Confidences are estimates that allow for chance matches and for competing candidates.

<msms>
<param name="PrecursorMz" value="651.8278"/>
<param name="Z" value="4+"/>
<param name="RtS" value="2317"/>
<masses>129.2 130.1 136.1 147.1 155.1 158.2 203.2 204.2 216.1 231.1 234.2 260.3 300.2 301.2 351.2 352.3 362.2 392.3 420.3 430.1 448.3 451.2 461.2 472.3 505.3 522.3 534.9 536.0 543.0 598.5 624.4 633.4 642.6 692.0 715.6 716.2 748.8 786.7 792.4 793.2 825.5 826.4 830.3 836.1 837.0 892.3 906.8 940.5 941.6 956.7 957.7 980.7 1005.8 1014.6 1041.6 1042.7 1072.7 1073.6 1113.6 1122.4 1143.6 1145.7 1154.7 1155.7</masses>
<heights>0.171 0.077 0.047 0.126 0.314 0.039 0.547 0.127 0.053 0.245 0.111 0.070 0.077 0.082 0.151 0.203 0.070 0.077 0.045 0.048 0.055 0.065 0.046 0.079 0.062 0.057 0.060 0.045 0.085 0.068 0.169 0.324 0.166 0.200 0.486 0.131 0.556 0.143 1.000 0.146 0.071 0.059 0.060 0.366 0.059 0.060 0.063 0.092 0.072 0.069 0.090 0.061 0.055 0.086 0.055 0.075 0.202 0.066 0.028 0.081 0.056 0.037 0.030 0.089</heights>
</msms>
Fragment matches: y1 147.1; y2 234.2; y5 598.5; y7 825.5; y8 940.5; y9^2+ 534.9; y17^2+ 980.7; y18^3+ 692.0; y20^2+ 1122.4; y20^3+ 748.8; y21^3+ 792.4; y22^3+ 836.1; b2 231.1; b3 362.2; b10 1042.7; y1-H2O 129.2; y2-H2O 216.1; a2 203.2; a10 1014.6; y19^3+ or b19^3+ 715.6; y19^2+ or b19^2+ 1072.7; immonium Y 136.1
Possible identities:
1. VMMVALGRSPSDEYKDNLHQVSK - 99%
Mods: none
Molecular formula: C111H182N32O36S2
From protein: mRNA turnover protein 4 homolog (MRTO4, Q9UKD2)
Protein positions: 72-94
Neutral mass: 2603.282 Da

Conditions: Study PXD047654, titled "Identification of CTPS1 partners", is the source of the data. The origin of the sample is Homo sapiens. The sample: strain: HEK293T; material: cells; extract: GFP-Trap immunoprecipitate, on-bead tryptic digest. The proteins had been digested by trypsin. Fragment spectra were generated by HCD and measured on Orbitrap Fusion. Fragment m/z values are accurate only to about 0.5.